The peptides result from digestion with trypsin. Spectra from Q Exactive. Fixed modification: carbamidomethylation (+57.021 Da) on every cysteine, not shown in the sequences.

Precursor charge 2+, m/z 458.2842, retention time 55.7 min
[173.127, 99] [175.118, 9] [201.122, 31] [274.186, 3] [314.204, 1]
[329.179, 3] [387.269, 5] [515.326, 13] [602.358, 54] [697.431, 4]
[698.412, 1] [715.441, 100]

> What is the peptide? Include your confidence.
SILSQLVR (firm)

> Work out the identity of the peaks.
715.441 y6, 173.127 a2, 602.358 y5, 201.122 b2, 515.326 y4, 175.118 y1, 387.269 y3, 697.431 y6-H2O, 329.179 int LSQ, 274.186 y2, 314.204 b3, 698.412 y6-NH3

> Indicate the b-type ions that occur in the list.
b2 and b3.